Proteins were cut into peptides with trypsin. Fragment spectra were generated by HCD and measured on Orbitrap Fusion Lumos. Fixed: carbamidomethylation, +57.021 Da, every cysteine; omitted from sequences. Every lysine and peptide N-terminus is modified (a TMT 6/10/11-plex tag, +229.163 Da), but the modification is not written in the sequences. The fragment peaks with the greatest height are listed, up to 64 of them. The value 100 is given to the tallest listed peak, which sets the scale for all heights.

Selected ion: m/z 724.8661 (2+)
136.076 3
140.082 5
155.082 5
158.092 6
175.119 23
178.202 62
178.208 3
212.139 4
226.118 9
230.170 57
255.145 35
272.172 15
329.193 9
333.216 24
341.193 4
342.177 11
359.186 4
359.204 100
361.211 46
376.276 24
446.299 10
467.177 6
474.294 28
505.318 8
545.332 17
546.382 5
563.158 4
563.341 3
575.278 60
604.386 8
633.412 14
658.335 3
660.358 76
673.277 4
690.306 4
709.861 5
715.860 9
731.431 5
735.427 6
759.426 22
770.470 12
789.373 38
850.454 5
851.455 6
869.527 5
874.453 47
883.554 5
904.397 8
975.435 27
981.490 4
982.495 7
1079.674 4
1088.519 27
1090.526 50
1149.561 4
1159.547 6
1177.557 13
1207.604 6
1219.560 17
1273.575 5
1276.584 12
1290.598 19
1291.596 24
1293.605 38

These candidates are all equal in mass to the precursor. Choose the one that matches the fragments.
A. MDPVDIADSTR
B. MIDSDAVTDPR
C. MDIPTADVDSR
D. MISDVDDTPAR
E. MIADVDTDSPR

Option E.

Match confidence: confident, 99%
Identified fragments: y1 +R (175.119), y2 +P (272.172), y3 +S (359.204), y5 +TD (575.278), y6 +D (690.306), y7 +V (789.373), y8 +D (904.397), y9 +A (975.435), y10 +I (1088.519), b1 +M (361.211), b2 +I (474.294), b3 +A (545.332), b4 +D (660.358), b5 +V (759.426), b6 +D (874.453), b8 +TD (1090.526), b9 +S (1177.557), y1-NH3 (158.092), y2-NH3 (255.145), y3-H2O (341.193), y3-NH3 (342.177), y6-NH3 (673.277), b9-H2O (1159.547), a1 (333.216), a2 (446.299), a5 (731.431), a9 (1149.561), precursor-H2O^2 (715.860), tag ion (230.170)